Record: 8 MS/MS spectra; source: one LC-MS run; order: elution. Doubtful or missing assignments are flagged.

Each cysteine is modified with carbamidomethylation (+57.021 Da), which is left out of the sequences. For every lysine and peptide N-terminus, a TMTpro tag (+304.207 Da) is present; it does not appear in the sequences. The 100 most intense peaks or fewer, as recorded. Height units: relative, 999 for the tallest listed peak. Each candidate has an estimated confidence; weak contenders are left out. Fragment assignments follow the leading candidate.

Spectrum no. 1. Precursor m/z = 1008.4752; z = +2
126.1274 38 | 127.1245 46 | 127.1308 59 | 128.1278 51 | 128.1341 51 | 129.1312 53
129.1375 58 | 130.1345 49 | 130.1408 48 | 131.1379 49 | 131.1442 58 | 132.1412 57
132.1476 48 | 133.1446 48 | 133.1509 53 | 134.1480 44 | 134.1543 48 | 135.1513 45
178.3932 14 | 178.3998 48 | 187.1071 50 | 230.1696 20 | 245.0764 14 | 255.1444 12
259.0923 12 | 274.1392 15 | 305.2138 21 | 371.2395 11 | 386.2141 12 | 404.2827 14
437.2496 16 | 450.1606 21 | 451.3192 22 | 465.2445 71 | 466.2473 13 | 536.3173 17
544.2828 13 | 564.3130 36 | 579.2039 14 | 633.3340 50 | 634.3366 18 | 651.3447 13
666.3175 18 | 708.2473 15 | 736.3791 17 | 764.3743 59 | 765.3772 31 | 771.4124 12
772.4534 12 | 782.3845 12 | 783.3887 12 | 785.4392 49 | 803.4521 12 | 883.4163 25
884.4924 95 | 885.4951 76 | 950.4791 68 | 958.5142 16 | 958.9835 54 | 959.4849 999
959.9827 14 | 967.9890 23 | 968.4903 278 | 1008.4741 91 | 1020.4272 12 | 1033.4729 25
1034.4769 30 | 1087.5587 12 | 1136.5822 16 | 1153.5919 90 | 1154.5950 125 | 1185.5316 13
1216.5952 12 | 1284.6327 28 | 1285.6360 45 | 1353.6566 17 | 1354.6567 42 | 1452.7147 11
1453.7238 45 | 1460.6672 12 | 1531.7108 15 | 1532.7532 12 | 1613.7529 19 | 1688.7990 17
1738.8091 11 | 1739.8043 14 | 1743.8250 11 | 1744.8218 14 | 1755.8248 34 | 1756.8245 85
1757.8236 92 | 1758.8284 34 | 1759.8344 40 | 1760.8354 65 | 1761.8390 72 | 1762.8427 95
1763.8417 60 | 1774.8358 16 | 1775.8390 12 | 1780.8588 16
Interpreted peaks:
* 386.21 = y4
* 771.41 = y8
* 884.49 = y9
* 1153.59 = y12
* 1284.63 = y13
* 465.24 = b1
* 564.31 = b2
* 255.14 = y2-17
* 1353.66 = y14-98
* 1452.71 = y15-98
* 633.33 = b3-98
* 764.37 = b4-98
* 1033.47 = b7-98
* 437.25 = a1
* 536.32 = a2
* 958.98 = precursor-98^2
* 305.21 = cleaved tag
* 126.13 = reporter ion
* 127.12 = reporter ion
* 127.13 = reporter ion
* 128.13 = reporter ion
* 128.13 = reporter ion
* 129.13 = reporter ion
* 129.14 = reporter ion
* 130.13 = reporter ion
* 130.14 = reporter ion
* 131.14 = reporter ion
* 131.14 = reporter ion
* 132.14 = reporter ion
* 132.15 = reporter ion
* 133.14 = reporter ion
* 133.15 = reporter ion
* 134.15 = reporter ion
* 134.15 = reporter ion
* 135.15 = reporter ion
* 466.25 = b1+i
* 634.34 = b3-98+i
* 765.38 = b4-98+i
* 885.50 = y9+i
* 959.48 = precursor-98^2+i
* 959.98 = precursor-98^2+2i
* 1034.48 = b7-98+i
* 1154.60 = y12+i
* 1285.64 = y13+i
* 1354.66 = y14-98+i
* 1453.72 = y15-98+i
Best match: CVS[Phospho]MPGDISGLQGGPR picked at isotope +1 (confident, 99%)

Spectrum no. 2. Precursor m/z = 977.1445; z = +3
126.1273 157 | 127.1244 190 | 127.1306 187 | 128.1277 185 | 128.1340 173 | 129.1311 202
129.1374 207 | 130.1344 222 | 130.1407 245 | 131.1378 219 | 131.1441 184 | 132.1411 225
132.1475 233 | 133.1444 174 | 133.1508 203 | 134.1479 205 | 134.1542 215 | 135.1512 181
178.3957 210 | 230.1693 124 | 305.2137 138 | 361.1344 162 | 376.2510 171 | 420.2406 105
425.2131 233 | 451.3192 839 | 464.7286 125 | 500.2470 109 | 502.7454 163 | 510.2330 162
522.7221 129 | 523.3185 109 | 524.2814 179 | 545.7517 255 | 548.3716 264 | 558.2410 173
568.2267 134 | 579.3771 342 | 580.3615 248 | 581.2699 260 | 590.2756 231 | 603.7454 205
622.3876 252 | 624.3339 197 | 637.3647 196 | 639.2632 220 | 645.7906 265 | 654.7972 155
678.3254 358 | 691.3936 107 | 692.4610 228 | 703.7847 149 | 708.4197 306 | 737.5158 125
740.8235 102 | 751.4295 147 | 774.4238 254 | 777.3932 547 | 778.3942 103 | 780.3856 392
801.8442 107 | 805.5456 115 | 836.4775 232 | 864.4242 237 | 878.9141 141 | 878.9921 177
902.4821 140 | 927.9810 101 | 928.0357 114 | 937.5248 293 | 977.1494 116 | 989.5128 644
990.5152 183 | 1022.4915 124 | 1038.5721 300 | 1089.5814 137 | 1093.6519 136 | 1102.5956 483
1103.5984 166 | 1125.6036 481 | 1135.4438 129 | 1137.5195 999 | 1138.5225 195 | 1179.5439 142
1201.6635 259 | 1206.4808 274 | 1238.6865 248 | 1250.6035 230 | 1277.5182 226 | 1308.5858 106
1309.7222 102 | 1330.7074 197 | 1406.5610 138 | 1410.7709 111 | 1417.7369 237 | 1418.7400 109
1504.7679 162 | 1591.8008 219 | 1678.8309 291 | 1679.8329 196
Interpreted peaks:
* 425.21 = y3
* 524.28 = y4
* 637.36 = y5
* 774.42 = y6
* 902.48 = y7
* 989.51 = y8
* 1102.60 = y9
* 1201.66 = y10
* 1330.71 = y11
* 1417.74 = y12
* 1504.77 = y13
* 1591.80 = y14
* 1678.83 = y15
* 420.24 = b1
* 678.33 = b3
* 777.39 = b4
* 864.42 = b5
* 1022.49 = b7
* 1137.52 = b8
* 1250.60 = b9
* 361.13 = int(SSAD)
* 305.21 = cleaved tag
* 126.13 = reporter ion
* 127.12 = reporter ion
* 127.13 = reporter ion
* 128.13 = reporter ion
* 128.13 = reporter ion
* 129.13 = reporter ion
* 129.14 = reporter ion
* 130.13 = reporter ion
* 130.14 = reporter ion
* 131.14 = reporter ion
* 131.14 = reporter ion
* 132.14 = reporter ion
* 132.15 = reporter ion
* 133.14 = reporter ion
* 133.15 = reporter ion
* 134.15 = reporter ion
* 134.15 = reporter ion
* 135.15 = reporter ion
* 778.39 = b4+i
* 990.52 = y8+i
* 1103.60 = y9+i
* 1138.52 = b8+i
* 1418.74 = y12+i
* 1679.83 = y15+i
Best match: DEEVSSADISSSSEVISQHLVSYR picked at isotope +1 (fairly confident, 90%)

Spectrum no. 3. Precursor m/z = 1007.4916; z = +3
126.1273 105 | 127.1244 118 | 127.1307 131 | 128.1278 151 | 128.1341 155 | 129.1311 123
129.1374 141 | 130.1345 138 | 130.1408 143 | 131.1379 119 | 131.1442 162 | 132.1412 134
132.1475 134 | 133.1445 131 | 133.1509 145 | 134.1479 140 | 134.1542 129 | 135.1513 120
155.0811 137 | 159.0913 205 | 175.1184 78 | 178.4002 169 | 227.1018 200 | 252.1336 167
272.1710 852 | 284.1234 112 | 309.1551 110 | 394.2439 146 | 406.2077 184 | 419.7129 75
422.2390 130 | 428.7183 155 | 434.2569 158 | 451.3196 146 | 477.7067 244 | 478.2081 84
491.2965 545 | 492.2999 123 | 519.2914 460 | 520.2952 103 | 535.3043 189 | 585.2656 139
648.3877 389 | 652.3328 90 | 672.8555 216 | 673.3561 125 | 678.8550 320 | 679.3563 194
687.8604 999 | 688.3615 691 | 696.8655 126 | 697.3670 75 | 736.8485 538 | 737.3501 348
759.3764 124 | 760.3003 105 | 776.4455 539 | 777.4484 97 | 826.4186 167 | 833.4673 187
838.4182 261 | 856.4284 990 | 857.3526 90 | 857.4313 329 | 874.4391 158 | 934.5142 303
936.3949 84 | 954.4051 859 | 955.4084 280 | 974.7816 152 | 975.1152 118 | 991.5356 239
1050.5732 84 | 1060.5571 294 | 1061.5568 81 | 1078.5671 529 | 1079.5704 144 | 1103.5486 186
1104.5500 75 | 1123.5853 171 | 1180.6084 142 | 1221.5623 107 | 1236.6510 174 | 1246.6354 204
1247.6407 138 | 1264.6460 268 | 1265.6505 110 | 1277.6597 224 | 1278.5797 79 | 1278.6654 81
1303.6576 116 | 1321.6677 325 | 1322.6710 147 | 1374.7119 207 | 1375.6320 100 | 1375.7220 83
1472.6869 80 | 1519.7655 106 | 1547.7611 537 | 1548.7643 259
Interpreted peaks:
* 175.12 = y1
* 272.17 = y2
* 760.30 = y6
* 857.35 = y7
* 954.41 = y8
* 477.71 = y8^2
* 1221.56 = y11
* 1278.58 = y12
* 1375.63 = y13
* 1472.69 = y14
* 736.85 = y14^2
* 434.26 = b1
* 535.30 = b2
* 648.39 = b3
* 776.45 = b4
* 833.47 = b5
* 934.51 = b6
* 991.54 = b7
* 1078.57 = b8
* 1264.65 = b9
* 1321.67 = b10
* 1547.76 = b12
* 759.38 = y7-98
* 856.43 = y8-98
* 936.39 = y8-18
* 428.72 = y8-98^2
* 1123.59 = y11-98
* 1180.61 = y12-98
* 1277.66 = y13-98
* 1374.71 = y14-98
* 687.86 = y14-98^2
* 1060.56 = b8-18
* 1246.64 = b9-18
* 1303.66 = b10-18
* 1050.57 = a8
* 1236.65 = a9
* 1519.77 = a12
* 155.08 = int(GP)
* 227.10 = int(PE)
* 252.13 = int(PPG)
* 284.12 = int(GPE)
* 309.16 = int(PGPG)
* 406.21 = int(PPGPG)
* 422.24 = int(PGPGI)
* 519.29 = int(PPGPGI)
* 159.09 = Imm-W
* 126.13 = reporter ion
* 127.12 = reporter ion
* 127.13 = reporter ion
* 128.13 = reporter ion
* 128.13 = reporter ion
* 129.13 = reporter ion
* 129.14 = reporter ion
* 130.13 = reporter ion
* 130.14 = reporter ion
* 131.14 = reporter ion
* 131.14 = reporter ion
* 132.14 = reporter ion
* 132.15 = reporter ion
* 133.14 = reporter ion
* 133.15 = reporter ion
* 134.15 = reporter ion
* 134.15 = reporter ion
* 135.15 = reporter ion
* 478.21 = y8^2+i
* 520.30 = int(PPGPGI)+i
* 688.36 = y14-98^2+i
* 737.35 = y14^2+i
* 777.45 = b4+i
* 857.43 = y8-98+i
* 955.41 = y8+i
* 1061.56 = b8-18+i
* 1079.57 = b8+i
* 1247.64 = b9-18+i
* 1265.65 = b9+i
* 1278.67 = y13-98+i
* 1322.67 = b10+i
* 1375.72 = y14-98+i
* 1548.76 = b12+i
Best match: ETIQGTGSWGPEPPGPGIPPAYSS[Phospho]PR picked at isotope +1 (fairly confident, 90%) or ETIQGTGSWGPEPPGPGIPPAYS[Phospho]SPR picked at isotope +1 (doubtful, 5%)

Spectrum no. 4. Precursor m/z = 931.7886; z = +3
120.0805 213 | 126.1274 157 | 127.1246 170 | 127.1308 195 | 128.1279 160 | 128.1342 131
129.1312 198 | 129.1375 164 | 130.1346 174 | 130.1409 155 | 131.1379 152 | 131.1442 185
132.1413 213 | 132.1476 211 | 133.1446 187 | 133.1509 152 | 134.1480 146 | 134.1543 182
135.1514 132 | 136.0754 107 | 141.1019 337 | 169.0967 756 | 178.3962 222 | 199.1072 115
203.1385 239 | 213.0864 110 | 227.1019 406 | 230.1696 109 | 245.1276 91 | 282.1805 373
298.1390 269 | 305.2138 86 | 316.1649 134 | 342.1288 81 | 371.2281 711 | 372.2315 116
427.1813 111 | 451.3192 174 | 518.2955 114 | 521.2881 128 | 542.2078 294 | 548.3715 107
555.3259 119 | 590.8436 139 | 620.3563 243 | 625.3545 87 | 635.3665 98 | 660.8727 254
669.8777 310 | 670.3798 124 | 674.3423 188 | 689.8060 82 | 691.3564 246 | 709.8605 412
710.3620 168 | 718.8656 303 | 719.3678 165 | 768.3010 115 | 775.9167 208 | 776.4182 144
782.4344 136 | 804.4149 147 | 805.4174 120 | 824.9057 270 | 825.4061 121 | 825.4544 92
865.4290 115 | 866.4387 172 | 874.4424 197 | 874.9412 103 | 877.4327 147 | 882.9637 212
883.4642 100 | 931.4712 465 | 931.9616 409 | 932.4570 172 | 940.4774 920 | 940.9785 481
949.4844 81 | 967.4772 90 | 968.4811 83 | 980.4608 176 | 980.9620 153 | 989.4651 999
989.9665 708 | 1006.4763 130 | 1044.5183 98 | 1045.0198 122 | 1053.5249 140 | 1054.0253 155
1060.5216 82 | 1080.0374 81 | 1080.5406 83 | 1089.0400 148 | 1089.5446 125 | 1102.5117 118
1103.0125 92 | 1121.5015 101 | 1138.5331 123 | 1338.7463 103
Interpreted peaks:
* 203.14 = y2
* 371.23 = y4
* 518.30 = y5
* 521.29 = b2
* 718.87 = b8^2
* 824.91 = b10^2
* 874.44 = b11^2
* 989.47 = b13^2
* 1102.51 = b15^2
* 555.33 = b5-98^2
* 590.84 = b6-98^2
* 674.34 = b7-18^2
* 1338.75 = b8-98
* 669.88 = b8-98^2
* 709.86 = b8-18^2
* 775.92 = b10-98^2
* 825.45 = b11-98^2
* 865.43 = b11-18^2
* 882.96 = b12-98^2
* 940.48 = b13-98^2
* 980.46 = b13-18^2
* 1053.52 = b15-98^2
* 1089.04 = b16-98^2
* 141.10 = int(AP-28)
* 169.10 = int(AP)
* 199.11 = int(PE-28)
* 213.09 = int(PD)
* 227.10 = int(PE)
* 245.13 = int(FP)
* 282.18 = int(PAL)
* 298.14 = int(PEA)
* 316.16 = int(AFP)
* 342.13 = int(DPE)
* 427.18 = int(PDVD)
* 542.21 = int(PDVDD)
* 635.37 = int(DKS)
* 120.08 = Imm-F
* 305.21 = cleaved tag
* 126.13 = reporter ion
* 127.12 = reporter ion
* 127.13 = reporter ion
* 128.13 = reporter ion
* 128.13 = reporter ion
* 129.13 = reporter ion
* 129.14 = reporter ion
* 130.13 = reporter ion
* 130.14 = reporter ion
* 131.14 = reporter ion
* 131.14 = reporter ion
* 132.14 = reporter ion
* 132.15 = reporter ion
* 133.14 = reporter ion
* 133.15 = reporter ion
* 134.15 = reporter ion
* 134.15 = reporter ion
* 135.15 = reporter ion
* 372.23 = y4+i
* 670.38 = b8-98^2+i
* 710.36 = b8-18^2+i
* 719.37 = b8^2+i
* 776.42 = b10-98^2+i
* 825.41 = b10^2+i
* 874.94 = b11^2+i
* 883.46 = b12-98^2+i
* 940.98 = b13-98^2+i
* 980.96 = b13-18^2+i
* 989.97 = b13^2+i
* 1054.03 = b15-98^2+i
* 1089.54 = b16-98^2+i
* 1103.01 = b15^2+i
Best match: TDKSS[Phospho]ASAPDVDDPEAFPALA picked at isotope +1 (tentative, 55%) or TDKS[Phospho]SASAPDVDDPEAFPALA picked at isotope +1 (tentative, 40%)

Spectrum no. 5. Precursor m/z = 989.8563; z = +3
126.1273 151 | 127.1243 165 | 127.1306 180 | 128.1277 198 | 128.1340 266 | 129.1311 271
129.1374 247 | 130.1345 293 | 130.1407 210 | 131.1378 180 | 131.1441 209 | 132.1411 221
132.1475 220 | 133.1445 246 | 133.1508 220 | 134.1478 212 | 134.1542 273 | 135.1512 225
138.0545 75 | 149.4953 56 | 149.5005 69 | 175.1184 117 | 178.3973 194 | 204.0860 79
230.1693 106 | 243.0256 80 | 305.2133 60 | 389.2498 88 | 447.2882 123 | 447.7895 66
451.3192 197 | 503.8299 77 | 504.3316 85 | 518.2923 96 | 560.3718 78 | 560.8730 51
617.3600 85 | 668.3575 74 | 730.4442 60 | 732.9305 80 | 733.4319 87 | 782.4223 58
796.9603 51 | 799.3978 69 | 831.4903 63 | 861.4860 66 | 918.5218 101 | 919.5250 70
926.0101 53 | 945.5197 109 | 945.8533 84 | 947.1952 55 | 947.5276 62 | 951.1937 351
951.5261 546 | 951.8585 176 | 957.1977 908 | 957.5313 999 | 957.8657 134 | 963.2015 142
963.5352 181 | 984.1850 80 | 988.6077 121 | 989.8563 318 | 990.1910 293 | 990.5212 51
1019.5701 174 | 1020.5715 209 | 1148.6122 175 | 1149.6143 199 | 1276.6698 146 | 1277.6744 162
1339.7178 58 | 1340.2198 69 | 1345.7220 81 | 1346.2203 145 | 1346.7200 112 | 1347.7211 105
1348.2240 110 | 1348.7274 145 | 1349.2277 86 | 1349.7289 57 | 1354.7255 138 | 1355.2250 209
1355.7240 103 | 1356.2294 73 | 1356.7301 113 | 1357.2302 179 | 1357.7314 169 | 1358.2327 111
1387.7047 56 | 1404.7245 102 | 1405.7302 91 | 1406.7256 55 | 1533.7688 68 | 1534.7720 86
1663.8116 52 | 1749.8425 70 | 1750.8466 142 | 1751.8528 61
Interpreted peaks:
* 175.12 = y1
* 389.25 = y3
* 518.29 = y4
* 617.36 = y5
* 730.44 = y6
* 831.49 = y7
* 918.52 = y8
* 1019.57 = y9
* 1148.61 = y10
* 1276.67 = y11
* 1404.72 = y12
* 1533.77 = y13
* 1749.84 = y15
* 1387.70 = y12-17
* 447.29 = b3-98^2
* 503.83 = b4-98^2
* 560.37 = b5-98^2
* 732.93 = b8-98^2
* 796.96 = b9-98^2
* 305.21 = cleaved tag
* 126.13 = reporter ion
* 127.12 = reporter ion
* 127.13 = reporter ion
* 128.13 = reporter ion
* 128.13 = reporter ion
* 129.13 = reporter ion
* 129.14 = reporter ion
* 130.13 = reporter ion
* 130.14 = reporter ion
* 131.14 = reporter ion
* 131.14 = reporter ion
* 132.14 = reporter ion
* 132.15 = reporter ion
* 133.14 = reporter ion
* 133.15 = reporter ion
* 134.15 = reporter ion
* 134.15 = reporter ion
* 135.15 = reporter ion
* 447.79 = b3-98^2+i
* 504.33 = b4-98^2+i
* 560.87 = b5-98^2+i
* 733.43 = b8-98^2+i
* 919.53 = y8+i
* 1020.57 = y9+i
* 1149.61 = y10+i
* 1277.67 = y11+i
* 1405.73 = y12+i
* 1406.73 = y12+2i
* 1534.77 = y13+i
* 1750.85 = y15+i
* 1751.85 = y15+2i
Best match: KSS[Phospho]LLSEEQQETSTLVETIR picked at isotope +1 (fairly confident, 90%) or KS[Phospho]SLLSEEQQETSTLVETIR picked at isotope +1 (doubtful, 10%)

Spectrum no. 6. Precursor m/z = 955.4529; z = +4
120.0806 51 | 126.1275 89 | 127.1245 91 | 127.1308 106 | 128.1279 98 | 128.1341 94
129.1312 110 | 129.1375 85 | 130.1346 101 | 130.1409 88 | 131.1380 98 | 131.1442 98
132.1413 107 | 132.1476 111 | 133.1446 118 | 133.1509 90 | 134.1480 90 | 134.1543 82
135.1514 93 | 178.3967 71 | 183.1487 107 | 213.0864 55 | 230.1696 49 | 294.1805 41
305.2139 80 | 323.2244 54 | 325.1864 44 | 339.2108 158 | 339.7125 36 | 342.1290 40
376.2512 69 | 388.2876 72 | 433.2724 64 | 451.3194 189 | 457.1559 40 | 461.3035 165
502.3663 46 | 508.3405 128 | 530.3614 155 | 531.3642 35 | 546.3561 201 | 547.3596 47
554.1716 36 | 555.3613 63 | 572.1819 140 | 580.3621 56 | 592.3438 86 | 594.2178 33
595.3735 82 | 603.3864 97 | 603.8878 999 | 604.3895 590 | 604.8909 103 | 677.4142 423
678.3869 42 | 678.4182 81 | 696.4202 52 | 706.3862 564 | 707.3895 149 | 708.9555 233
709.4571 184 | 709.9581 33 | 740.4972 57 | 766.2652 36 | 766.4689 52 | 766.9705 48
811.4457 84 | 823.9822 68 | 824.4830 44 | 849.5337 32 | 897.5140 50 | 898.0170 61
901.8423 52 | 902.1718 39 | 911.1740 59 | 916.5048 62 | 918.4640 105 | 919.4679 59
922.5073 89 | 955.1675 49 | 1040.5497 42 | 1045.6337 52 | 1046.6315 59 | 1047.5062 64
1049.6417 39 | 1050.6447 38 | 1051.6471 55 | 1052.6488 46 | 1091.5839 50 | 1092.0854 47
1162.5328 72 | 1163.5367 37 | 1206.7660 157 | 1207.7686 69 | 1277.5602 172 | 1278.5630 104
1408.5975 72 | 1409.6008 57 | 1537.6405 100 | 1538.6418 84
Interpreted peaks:
* 451.32 = y1
* 580.36 = y2
* 677.41 = y3
* 339.21 = y3^2
* 555.36 = y4^2
* 1206.77 = y5
* 603.89 = y5^2
* 708.96 = y7^2
* 766.47 = y8^2
* 823.98 = y9^2
* 897.51 = y10^2
* 376.25 = b1
* 433.27 = b2
* 546.36 = b3
* 706.39 = b4
* 918.46 = b6
* 1047.51 = b7
* 1162.53 = b8
* 1277.56 = b9
* 1408.60 = b10
* 1537.64 = b11
* 595.37 = y5-17^2
* 1091.58 = y14-98^2
* 678.39 = a4
* 213.09 = int(PD)
* 342.13 = int(PDE)
* 457.16 = int(PDED)
* 502.37 = int(PK-28)
* 530.36 = int(PK)
* 572.18 = int(PDEDD)
* 740.50 = int(PIPK)
* 120.08 = Imm-F
* 305.21 = cleaved tag
* 126.13 = reporter ion
* 127.12 = reporter ion
* 127.13 = reporter ion
* 128.13 = reporter ion
* 128.13 = reporter ion
* 129.13 = reporter ion
* 129.14 = reporter ion
* 130.13 = reporter ion
* 130.14 = reporter ion
* 131.14 = reporter ion
* 131.14 = reporter ion
* 132.14 = reporter ion
* 132.15 = reporter ion
* 133.14 = reporter ion
* 133.15 = reporter ion
* 134.15 = reporter ion
* 134.15 = reporter ion
* 135.15 = reporter ion
* 339.71 = y3^2+i
* 531.36 = int(PK)+i
* 547.36 = b3+i
* 604.39 = y5^2+i
* 604.89 = y5^2+2i
* 678.42 = y3+i
* 707.39 = b4+i
* 709.46 = y7^2+i
* 709.96 = y7^2+2i
* 766.97 = y8^2+i
* 824.48 = y9^2+i
* 898.02 = y10^2+i
* 919.47 = b6+i
* 1092.09 = y14-98^2+i
* 1163.54 = b8+i
* 1207.77 = y5+i
* 1278.56 = b9+i
* 1409.60 = b10+i
* 1538.64 = b11+i
Best match: AGLCPDEDDMEGDS[Phospho]FFDDPIPKPEK picked at isotope +2 (confident, 99%)

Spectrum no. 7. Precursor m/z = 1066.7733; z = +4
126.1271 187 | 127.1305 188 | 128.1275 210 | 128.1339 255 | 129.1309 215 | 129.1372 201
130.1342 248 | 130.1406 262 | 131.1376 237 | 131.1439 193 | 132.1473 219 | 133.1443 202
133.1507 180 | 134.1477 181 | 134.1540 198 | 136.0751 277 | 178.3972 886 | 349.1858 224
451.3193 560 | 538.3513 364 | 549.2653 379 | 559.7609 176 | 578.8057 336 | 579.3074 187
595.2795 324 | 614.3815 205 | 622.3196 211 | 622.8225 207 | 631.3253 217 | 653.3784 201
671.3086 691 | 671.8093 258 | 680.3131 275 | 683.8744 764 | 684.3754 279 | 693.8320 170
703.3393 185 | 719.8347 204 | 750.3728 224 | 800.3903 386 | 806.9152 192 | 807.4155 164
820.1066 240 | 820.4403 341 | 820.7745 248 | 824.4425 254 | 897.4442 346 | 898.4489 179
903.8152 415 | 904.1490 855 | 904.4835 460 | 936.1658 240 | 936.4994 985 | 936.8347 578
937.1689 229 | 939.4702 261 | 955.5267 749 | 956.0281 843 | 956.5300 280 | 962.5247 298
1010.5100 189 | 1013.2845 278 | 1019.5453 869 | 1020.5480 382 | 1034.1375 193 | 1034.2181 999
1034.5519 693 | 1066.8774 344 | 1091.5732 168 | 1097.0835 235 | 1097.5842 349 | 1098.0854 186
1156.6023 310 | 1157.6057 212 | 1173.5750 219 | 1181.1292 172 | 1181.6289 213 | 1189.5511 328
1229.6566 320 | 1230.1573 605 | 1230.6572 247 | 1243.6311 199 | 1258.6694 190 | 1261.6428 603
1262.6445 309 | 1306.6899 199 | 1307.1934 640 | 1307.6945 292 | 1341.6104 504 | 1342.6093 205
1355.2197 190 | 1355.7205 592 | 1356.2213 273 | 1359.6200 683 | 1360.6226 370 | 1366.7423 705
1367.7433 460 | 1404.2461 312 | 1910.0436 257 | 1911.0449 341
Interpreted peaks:
* 451.32 = y1
* 614.38 = y2
* 962.52 = y5
* 1019.55 = y6
* 1156.60 = y7
* 578.81 = y7^2
* 1366.74 = y9
* 683.87 = y9^2
* 1910.04 = y14
* 955.53 = y14^2
* 1097.08 = y17^2
* 1181.13 = y19^2
* 1229.66 = y20^2
* 820.11 = y20^3
* 1306.69 = y22^2
* 1355.22 = y23^2
* 903.82 = y23^3
* 936.17 = y24^3
* 559.76 = b8^2
* 1189.55 = b9
* 595.28 = b9^2
* 1091.57 = b9-98
* 1359.62 = b11-98
* 680.31 = b11-98^2
* 349.19 = int(PPPG)
* 549.27 = int(PPAPAD)
* 136.08 = Imm-Y
* 126.13 = reporter ion
* 127.13 = reporter ion
* 128.13 = reporter ion
* 128.13 = reporter ion
* 129.13 = reporter ion
* 129.14 = reporter ion
* 130.13 = reporter ion
* 130.14 = reporter ion
* 131.14 = reporter ion
* 131.14 = reporter ion
* 132.15 = reporter ion
* 133.14 = reporter ion
* 133.15 = reporter ion
* 134.15 = reporter ion
* 134.15 = reporter ion
* 579.31 = y7^2+i
* 684.38 = y9^2+i
* 820.44 = y20^3+i
* 820.77 = y20^3+2i
* 904.15 = y23^3+i
* 904.48 = y23^3+2i
* 936.50 = y24^3+i
* 936.83 = y24^3+2i
* 937.17 = y24^3+3i
* 956.03 = y14^2+i
* 956.53 = y14^2+2i
* 1020.55 = y6+i
* 1097.58 = y17^2+i
* 1098.09 = y17^2+2i
* 1157.61 = y7+i
* 1181.63 = y19^2+i
* 1230.16 = y20^2+i
* 1230.66 = y20^2+2i
* 1307.19 = y22^2+i
* 1307.69 = y22^2+2i
* 1355.72 = y23^2+i
* 1356.22 = y23^2+2i
* 1360.62 = b11-98+i
* 1367.74 = y9+i
* 1911.04 = y14+i
Best match: RSS[Phospho]SSSAAAST[Phospho]PPPGPPAPADPLGYLPLHGGYQYK picked at isotope +1 (doubtful, 15%) or RS[Phospho]SSSSAAAST[Phospho]PPPGPPAPADPLGYLPLHGGYQYK picked at isotope +1 (doubtful, 10%) or RSS[Phospho]SSSAAAS[Phospho]TPPPGPPAPADPLGYLPLHGGYQYK picked at isotope +1 (doubtful, 10%) or RS[Phospho]SSSSAAAS[Phospho]TPPPGPPAPADPLGYLPLHGGYQYK picked at isotope +1 (doubtful, 10%)

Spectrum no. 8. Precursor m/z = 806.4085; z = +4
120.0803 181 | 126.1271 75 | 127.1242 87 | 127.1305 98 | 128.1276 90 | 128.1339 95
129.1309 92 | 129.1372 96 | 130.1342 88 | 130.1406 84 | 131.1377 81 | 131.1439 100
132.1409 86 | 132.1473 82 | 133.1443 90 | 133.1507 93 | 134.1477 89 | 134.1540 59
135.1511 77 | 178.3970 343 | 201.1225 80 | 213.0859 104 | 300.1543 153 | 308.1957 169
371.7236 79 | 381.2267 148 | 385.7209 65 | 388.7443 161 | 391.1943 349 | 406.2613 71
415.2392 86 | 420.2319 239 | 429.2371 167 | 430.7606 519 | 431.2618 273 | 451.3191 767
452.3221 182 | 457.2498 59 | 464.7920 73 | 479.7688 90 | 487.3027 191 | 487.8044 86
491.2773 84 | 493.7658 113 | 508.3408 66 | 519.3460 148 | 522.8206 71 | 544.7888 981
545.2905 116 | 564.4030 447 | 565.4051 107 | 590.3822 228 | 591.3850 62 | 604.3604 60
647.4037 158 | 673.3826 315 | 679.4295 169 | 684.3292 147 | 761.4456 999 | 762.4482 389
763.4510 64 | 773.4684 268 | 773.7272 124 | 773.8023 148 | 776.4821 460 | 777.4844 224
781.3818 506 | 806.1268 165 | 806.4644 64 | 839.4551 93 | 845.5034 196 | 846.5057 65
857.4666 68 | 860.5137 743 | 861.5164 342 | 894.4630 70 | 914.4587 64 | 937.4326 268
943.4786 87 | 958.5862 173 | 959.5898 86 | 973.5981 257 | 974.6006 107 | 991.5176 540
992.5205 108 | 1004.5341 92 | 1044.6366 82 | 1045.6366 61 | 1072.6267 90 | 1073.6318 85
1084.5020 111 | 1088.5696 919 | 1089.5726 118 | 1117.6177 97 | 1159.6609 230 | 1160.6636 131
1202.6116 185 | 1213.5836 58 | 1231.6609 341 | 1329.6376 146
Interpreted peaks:
* 451.32 = y1
* 564.40 = y2
* 679.43 = y3
* 776.48 = y4
* 388.74 = y4^2
* 943.48 = y5
* 406.26 = b1
* 519.35 = b2
* 590.38 = b3
* 647.40 = b4
* 761.45 = b5
* 860.51 = b6
* 973.60 = b7
* 1044.64 = b8
* 1159.66 = b9
* 845.50 = y5-98
* 958.59 = y6-98
* 1072.63 = y7-98
* 300.15 = int(IAD)
* 126.13 = reporter ion
* 127.12 = reporter ion
* 127.13 = reporter ion
* 128.13 = reporter ion
* 128.13 = reporter ion
* 129.13 = reporter ion
* 129.14 = reporter ion
* 130.13 = reporter ion
* 130.14 = reporter ion
* 131.14 = reporter ion
* 131.14 = reporter ion
* 132.14 = reporter ion
* 132.15 = reporter ion
* 133.14 = reporter ion
* 133.15 = reporter ion
* 134.15 = reporter ion
* 134.15 = reporter ion
* 135.15 = reporter ion
* 452.32 = y1+i
* 565.41 = y2+i
* 591.39 = b3+i
* 762.45 = b5+i
* 763.45 = b5+2i
* 777.48 = y4+i
* 846.51 = y5-98+i
* 861.52 = b6+i
* 959.59 = y6-98+i
* 974.60 = b7+i
* 1045.64 = b8+i
* 1073.63 = y7-98+i
* 1160.66 = b9+i
Best match: TLAGNVIADLSDSSADSENLS[Phospho]PDIK picked at isotope +2 (confident, 99%)

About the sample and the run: The sample under study is from Homo sapiens. Sample details: extract: phosphopeptide enrichment (Fe-NTA). Proteins were proteolysed with trypsin. Fragmentation by HCD; spectra measured on Orbitrap Fusion Lumos.